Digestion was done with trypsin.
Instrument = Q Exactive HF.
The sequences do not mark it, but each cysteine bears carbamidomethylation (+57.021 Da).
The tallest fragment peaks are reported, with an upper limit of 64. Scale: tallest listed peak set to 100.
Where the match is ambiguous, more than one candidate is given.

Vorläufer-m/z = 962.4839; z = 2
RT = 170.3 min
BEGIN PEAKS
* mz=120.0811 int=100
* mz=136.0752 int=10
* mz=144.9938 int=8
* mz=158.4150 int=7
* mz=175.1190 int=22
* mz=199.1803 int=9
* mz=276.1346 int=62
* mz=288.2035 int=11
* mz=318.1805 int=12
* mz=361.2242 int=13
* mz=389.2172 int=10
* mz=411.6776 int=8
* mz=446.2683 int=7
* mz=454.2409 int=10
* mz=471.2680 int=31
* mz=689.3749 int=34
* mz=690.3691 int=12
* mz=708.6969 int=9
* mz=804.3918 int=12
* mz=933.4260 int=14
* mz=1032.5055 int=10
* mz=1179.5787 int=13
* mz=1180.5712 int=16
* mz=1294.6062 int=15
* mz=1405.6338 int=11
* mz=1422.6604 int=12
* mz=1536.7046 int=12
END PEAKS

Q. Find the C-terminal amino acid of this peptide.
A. Arginine, R.

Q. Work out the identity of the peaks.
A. 175.1190 -> y1 +R; 471.2680 -> y4 +PQA; 689.3749 -> y6 +FA; 804.3918 -> y7 +D; 1032.5055 -> y9 +VE; 1179.5787 -> y10 +F; 1294.6062 -> y11 +D; 1422.6604 -> y12 +Q; 276.1346 -> b3 +AGF; 389.2172 -> b4 +L; 454.2409 -> y4-NH3; 1405.6338 -> y12-NH3; 361.2242 -> a4; 318.1805 -> int GFL; 120.0811 -> immonium F

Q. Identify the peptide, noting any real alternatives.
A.
* AGFLLQDFVEDFAPQAR - 0.99